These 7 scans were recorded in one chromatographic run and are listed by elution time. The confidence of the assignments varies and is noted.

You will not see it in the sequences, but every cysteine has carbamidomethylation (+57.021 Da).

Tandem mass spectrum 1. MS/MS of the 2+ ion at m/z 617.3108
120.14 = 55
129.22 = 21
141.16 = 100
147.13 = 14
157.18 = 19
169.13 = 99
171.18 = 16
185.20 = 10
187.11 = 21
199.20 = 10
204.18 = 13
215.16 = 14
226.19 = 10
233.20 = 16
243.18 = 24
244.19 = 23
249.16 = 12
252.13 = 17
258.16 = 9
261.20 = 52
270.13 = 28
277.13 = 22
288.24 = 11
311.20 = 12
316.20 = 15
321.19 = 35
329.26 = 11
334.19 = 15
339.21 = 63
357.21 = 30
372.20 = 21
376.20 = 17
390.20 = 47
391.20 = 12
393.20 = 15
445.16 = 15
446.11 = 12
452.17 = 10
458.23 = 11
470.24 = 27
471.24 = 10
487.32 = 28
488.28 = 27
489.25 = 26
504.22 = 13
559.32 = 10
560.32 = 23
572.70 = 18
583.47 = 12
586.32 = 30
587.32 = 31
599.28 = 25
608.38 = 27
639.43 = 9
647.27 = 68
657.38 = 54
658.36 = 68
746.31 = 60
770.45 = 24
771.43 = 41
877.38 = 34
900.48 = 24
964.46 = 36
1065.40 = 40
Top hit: (+26.02)-AATSMVSAVEGGK, probability 0.85
Modifications: an acetaldehyde adduct on the N-terminus | Measured neutral mass: 1232.607 Da
Matched peaks:
a2: 141.16
y1: 147.13
b2: 169.13
y2-NH3: 187.11
y2: 204.18
y3-H2O: 243.18
b3-H2O: 252.13
y3: 261.20
b3: 270.13
a4: 329.26
b4-H2O: 339.21
b4: 357.21
y4-H2O: 372.20
y4: 390.20
y4 13C: 391.20
b5-H2O: 470.24
y5: 489.25
a6: 559.32
y6: 560.32
b6: 587.32
precursor-H2O++: 608.38
y7: 647.27
y8: 746.31
y9: 877.38
y10: 964.46
y11: 1065.40

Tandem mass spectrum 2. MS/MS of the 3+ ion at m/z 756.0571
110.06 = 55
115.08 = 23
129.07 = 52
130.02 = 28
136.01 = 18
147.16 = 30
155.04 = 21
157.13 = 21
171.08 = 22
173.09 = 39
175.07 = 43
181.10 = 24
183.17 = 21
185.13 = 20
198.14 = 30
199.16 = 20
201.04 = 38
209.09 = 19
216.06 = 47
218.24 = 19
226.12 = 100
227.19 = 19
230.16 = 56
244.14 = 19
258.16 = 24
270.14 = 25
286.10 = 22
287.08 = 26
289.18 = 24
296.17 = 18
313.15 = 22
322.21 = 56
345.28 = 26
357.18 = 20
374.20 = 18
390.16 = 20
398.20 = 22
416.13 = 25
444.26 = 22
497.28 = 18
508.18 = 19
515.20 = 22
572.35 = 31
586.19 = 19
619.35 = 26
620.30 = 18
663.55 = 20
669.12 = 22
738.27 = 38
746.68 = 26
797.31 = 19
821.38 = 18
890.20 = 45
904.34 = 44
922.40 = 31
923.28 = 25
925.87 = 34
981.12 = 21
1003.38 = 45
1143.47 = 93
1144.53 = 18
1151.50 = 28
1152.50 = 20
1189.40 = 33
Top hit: LSSQAADSAVAITKTSDGTATAAK via the M+1 peak, probability 0.99
Modifications: none | Measured neutral mass: 2265.149 Da (M+1 peak)
Matched peaks:
y1-H2O: 129.07
y1: 147.16
a2: 173.09
b2-H2O: 183.17
b2: 201.04
y2: 218.24
b3-H2O: 270.14
y3: 289.18
y4: 390.16
b4-H2O: 398.20
b4: 416.13
y7: 619.35
b14-H2O++: 663.55
y17++: 797.31
y9: 821.38
y19++: 890.20
y10: 922.40
y20++: 925.87
y12: 1151.50
y12 13C: 1152.50

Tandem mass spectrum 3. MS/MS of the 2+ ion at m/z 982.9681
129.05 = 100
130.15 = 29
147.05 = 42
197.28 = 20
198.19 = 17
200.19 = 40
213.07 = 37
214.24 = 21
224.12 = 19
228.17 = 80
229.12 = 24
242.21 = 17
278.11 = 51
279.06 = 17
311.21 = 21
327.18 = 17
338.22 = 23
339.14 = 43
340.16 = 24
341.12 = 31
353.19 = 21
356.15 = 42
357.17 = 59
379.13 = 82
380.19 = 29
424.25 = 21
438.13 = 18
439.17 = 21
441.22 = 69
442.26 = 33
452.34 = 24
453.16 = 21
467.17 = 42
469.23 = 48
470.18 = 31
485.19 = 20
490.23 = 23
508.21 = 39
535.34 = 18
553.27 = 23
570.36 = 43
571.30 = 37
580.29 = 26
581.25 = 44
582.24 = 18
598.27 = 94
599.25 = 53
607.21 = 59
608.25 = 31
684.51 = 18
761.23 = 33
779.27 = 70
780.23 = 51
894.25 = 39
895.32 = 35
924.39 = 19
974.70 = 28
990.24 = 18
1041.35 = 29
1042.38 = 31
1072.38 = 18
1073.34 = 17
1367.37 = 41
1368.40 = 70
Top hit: KLNIEPNDFN(+0.98)GDVETMK, probability 0.98
Modifications: deamidation on N10 | Measured neutral mass: 1963.922 Da
Matched peaks:
y1-H2O: 129.05
y1: 147.05
b2-H2O: 224.12
b2: 242.21
y2: 278.11
b3-H2O: 338.22
b3-NH3: 339.14
b3: 356.15
y3: 379.13
y3 13C: 380.19
a4: 441.22
b4-NH3: 452.34
b4: 469.23
y4-H2O: 490.23
y4: 508.21
b5-H2O: 580.29
b5-NH3: 581.25
b5-NH3 13C: 582.24
b5: 598.27
y5: 607.21
y5 13C: 608.25
y12++: 684.51
y7: 779.27
y8: 894.25
b8: 924.39
precursor-NH3++: 974.70
y9: 1041.35
y12: 1367.37

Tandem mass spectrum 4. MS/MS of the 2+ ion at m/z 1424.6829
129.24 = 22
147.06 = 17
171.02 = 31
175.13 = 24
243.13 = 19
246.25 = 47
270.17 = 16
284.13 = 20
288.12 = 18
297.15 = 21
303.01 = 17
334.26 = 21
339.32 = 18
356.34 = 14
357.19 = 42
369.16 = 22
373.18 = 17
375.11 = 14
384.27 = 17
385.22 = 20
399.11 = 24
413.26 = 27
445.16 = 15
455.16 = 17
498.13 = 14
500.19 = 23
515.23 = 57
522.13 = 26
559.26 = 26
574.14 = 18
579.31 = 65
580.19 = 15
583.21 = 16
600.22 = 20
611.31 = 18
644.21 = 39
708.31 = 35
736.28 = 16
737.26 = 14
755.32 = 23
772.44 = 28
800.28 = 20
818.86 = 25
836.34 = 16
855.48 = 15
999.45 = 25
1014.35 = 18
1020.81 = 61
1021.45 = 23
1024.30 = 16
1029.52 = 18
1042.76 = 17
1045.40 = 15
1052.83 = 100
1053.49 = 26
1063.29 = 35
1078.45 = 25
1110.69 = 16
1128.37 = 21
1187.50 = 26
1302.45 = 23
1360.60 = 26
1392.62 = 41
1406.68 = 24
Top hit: AVIESEN(+0.98)SAERDQLLENLQEGM(+15.99)EVK, probability 0.75; or AVIESENSAER(+0.98)DQLLENLQEGM(+15.99)EVK, probability 0.05
Too few site-determining ions to place the modification firmly.
Measured neutral mass: 2847.351 Da
Matched peaks, assuming the first:
y1: 147.06
b2: 171.02
y2: 246.25
b3: 284.13
y3-H2O: 357.19
y3: 375.11
a4: 385.22
b4: 413.26
b5: 500.19
y4: 522.13
y5: 579.31
y5 13C: 580.19
b6-H2O: 611.31
y6: 708.31
b14++: 772.44
y7: 836.34
b10-NH3: 1014.35
y9-H2O: 1045.40
y18++: 1052.83
y9: 1063.29
y19++: 1110.69
b11: 1187.50
b12: 1302.45

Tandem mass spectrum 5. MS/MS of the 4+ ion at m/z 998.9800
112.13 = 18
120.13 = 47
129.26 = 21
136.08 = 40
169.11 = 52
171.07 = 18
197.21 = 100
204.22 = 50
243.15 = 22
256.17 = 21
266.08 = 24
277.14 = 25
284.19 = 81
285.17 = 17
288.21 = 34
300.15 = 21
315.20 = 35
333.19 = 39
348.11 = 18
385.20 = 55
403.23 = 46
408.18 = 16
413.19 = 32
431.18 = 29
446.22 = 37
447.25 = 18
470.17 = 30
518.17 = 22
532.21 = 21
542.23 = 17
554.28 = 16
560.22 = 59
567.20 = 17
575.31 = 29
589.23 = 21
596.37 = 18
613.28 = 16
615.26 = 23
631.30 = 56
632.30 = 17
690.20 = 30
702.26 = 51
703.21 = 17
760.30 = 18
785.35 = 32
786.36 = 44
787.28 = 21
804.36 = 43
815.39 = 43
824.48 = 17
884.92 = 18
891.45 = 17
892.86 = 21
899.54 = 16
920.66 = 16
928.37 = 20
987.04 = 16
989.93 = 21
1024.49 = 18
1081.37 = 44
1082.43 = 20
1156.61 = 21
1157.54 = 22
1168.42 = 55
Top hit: (+26.02)-IGSFEAALLAYVDRDHAPLM(+15.99)QEINQSGGYNDEIEGK, probability 0.90
Modifications: an acetaldehyde adduct on the N-terminus and oxidation on M20 | Measured neutral mass: 3991.891 Da
Matched peaks:
a1: 112.13
immonium F: 120.13
immonium Y: 136.08
a2: 169.11
b2: 197.21
y2: 204.22
a3: 256.17
b3-H2O: 266.08
b3: 284.19
y5++: 288.21
y3: 333.19
b4-H2O: 413.19
b4: 431.18
y4: 446.22
a5: 532.21
b5-H2O: 542.23
b5: 560.22
y5: 575.31
b6-H2O: 613.28
b6: 631.30
b6 13C: 632.30
y6: 690.20
b7: 702.26
b7 13C: 703.21
y7-H2O: 786.36
y7: 804.36
b8: 815.39
b16++: 892.86
b17++ or b9: 928.37
y9: 1024.49
y10: 1081.37
y10 13C: 1082.43
y11: 1168.42

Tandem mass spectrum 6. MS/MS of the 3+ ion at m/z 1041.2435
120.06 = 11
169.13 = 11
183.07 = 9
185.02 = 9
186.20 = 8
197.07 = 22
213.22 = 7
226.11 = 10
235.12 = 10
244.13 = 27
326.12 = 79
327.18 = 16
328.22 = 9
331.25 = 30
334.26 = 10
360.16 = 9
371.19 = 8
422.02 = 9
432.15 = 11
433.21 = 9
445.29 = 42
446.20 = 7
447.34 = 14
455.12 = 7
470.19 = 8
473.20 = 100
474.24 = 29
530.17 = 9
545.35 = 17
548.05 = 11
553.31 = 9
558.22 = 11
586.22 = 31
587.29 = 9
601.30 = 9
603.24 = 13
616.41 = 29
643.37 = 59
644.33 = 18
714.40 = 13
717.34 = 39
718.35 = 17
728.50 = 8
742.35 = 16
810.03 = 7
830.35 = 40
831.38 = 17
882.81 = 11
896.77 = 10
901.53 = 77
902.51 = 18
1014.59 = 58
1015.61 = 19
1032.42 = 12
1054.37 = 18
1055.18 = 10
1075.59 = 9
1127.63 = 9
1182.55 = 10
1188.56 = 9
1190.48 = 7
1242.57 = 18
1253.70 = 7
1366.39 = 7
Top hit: (+26.02)-LGEFIGVPHVLTTTSGSSANLLALTALTSPK, probability 0.90
Modifications: an acetaldehyde adduct on the N-terminus | Measured neutral mass: 3120.709 Da
Matched peaks:
immonium F: 120.06
a2: 169.13
b2: 197.07
y2-H2O: 226.11
y2: 244.13
b3: 326.12
y3: 331.25
y4: 432.15
b4-H2O: 455.12
b4: 473.20
b4 13C: 474.24
y5: 545.35
b5: 586.22
b5 13C: 587.29
y6: 616.41
b6: 643.37
b6 13C: 644.33
a7: 714.40
y7: 717.34
y7 13C: 718.35
b7: 742.35
y8: 830.35
y8 13C: 831.38
y9: 901.53
y9 13C: 902.51
y10: 1014.59
y10 13C: 1015.61
b10: 1075.59
y11: 1127.63
b11: 1188.56
y24++: 1190.48
b25++: 1253.70

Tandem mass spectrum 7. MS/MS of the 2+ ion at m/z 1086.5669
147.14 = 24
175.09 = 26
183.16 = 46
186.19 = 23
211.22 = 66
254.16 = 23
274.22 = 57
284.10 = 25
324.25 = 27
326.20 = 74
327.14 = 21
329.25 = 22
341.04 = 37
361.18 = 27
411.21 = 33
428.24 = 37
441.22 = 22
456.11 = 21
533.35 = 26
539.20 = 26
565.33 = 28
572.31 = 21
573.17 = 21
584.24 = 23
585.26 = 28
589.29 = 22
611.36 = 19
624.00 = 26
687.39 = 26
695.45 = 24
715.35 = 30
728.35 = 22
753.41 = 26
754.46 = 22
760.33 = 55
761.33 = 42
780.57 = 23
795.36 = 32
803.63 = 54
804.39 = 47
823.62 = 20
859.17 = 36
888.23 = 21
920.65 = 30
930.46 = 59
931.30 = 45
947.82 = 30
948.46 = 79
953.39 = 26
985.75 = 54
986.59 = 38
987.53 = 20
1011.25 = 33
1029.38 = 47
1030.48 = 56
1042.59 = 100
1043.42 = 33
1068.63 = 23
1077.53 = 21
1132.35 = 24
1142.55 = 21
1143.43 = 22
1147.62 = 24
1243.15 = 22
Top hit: EFPIDLGQ(+0.98)EIVAVNLGSDVR, probability 0.65; or EFPIDLGQEIVAVN(+0.98)LGSDVR, probability 0.10
Too few site-determining ions to place the modification firmly.
Measured neutral mass: 2171.119 Da
Matched peaks, assuming the first:
y1: 175.09
y2: 274.22
y5: 533.35
b5-H2O: 584.24
b5-NH3: 585.26
a6: 687.39
b6: 715.35
y7: 760.33
y9: 930.46
y9 13C: 931.30
y18++: 948.46
y10: 1029.38
b9: 1030.48
precursor-H2O++: 1077.53
y11: 1142.55
b10: 1143.43

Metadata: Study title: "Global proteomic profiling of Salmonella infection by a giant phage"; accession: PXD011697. Species: Salmonella phage SPN3US. Sample conditions: material: cells; medium: M9CA medium with glucose. Protease: trypsin. Spectrometer: Orbitrap Fusion Lumos. Low-resolution MS/MS; allow 0.5 m/z on fragment masses.